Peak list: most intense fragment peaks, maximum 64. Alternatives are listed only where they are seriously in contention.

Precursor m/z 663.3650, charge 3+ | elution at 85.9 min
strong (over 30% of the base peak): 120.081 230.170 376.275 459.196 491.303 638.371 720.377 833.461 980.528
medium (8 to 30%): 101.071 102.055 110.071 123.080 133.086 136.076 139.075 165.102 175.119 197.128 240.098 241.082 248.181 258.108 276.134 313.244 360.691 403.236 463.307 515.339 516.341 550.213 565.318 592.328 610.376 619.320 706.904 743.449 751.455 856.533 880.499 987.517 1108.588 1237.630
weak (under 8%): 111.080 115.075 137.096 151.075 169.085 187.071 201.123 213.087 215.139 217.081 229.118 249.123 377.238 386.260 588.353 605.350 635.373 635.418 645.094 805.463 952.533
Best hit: [+229.1629]-FK[+100.0160]DIFQEIFDK[+229.1629]
Estimated probability: 0.90
Modifications: a TMT 6/10/11-plex tag on the N-terminus, succinylation on K2 and a TMT 6/10/11-plex tag on K11 | Elemental formula: C89[13C]8H144N16[15N]2O26 | Calculated monoisotopic mass: 1987.0708 Da | Backbone bonds with an ion: 10 of 10 | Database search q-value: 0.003 | Protein match: Isocitrate dehydrogenase [NADP], mitochondrial (Idh2, P54071) | Protein positions: 262-272 | Protein's organism: Mus musculus | Observed mass: 1987.073 Da | Order not shown by the fragments: none
Labelled peaks: 230.170 (tag ion) | 120.081 (immonium F) | 376.275 (y1) | 638.371 (y3) | 720.377 (b3) | 833.461 (b4) | 491.303 (y2) | 980.528 (b5) | 1237.630 (b7) | 102.055 (immonium E) | 880.499 (y5) | 751.455 (y4) | 276.134 (int. FQ) | 1108.588 (b6) | 619.320 (b7(2+)) | 258.108 (int. QE) | 240.098 (int. QE-H2O) | 101.071 (immonium Q) | 360.691 (b3(2+)) | 952.533 (a5) | 201.123 (int. DI-CO) | 605.350 (b2) | 229.118 (int. DI) | 377.238 (b1) | 805.463 (a4)

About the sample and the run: The sample under study is from Mus musculus. Sample conditions: strain: C57BL/6J; material: quadriceps muscle; extract: TiO2 phosphopeptide enrichment (acetyl-lysine flow-through); sex: female; mixed groups: young, aged, aged + Corylin, pooled reference. Protein digestion was performed with trypsin. Measurements were performed with Orbitrap Fusion Lumos as the instrument.